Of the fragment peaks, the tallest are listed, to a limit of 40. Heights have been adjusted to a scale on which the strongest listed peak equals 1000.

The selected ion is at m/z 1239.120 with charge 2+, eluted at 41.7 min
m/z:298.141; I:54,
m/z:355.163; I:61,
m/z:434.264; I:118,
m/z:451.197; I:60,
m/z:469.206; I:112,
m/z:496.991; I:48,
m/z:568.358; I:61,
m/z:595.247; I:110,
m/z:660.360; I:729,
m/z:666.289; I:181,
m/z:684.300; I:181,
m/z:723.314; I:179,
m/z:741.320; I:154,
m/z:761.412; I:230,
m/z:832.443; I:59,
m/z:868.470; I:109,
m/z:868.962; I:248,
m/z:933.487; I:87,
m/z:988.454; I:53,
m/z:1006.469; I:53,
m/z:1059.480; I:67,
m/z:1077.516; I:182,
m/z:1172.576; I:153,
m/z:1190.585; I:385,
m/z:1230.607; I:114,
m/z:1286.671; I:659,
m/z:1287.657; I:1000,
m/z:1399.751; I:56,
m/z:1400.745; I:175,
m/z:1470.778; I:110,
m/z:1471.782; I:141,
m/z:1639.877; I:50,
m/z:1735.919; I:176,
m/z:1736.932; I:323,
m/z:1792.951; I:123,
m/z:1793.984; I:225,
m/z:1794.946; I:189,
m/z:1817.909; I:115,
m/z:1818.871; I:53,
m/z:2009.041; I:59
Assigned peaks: 298.141 -> int PAE, 355.163 -> int PQ[+0.9840]Q, 434.264 -> y4, 451.197 -> b6-H2O, 469.206 -> b6, 595.247 -> b8-H2O, 660.360 -> y6, 666.289 -> b9-H2O, 684.300 -> b9, 723.314 -> b10-H2O, 741.320 -> b10, 761.412 -> y7, 832.443 -> y8, 868.962 -> y17++, 933.487 -> y9, 988.454 -> b13-H2O, 1006.469 -> b13, 1059.480 -> b14-H2O, 1077.516 -> b14, 1172.576 -> b15-H2O, 1190.585 -> b15, 1230.607 -> precursor-NH3++, 1287.657 -> b16, 1400.745 -> y13, 1471.782 -> y14, 1639.877 -> y16, 1736.932 -> y17, 1817.909 -> b21, 2009.041 -> y21
Peptide call: GGGPAEGSAGPPAALPQ[+0.9840]QTATPETSVK
Certainty: 0.40
Alternatives: GGGPAEGSAGPPAALPQQ[+0.9840]TATPETSVK, probability 0.40; GGGPAEGSAGPPAALPQQTATPETSVK with an M+1 precursor, probability 0.15
Protein match: Myosin light chain kinase 2, skeletal/cardiac muscle (MYLK2, Q9H1R3)
Organism: Homo sapiens

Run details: Source species: Homo sapiens. Protease: trypsin. Dissociation method: HCD.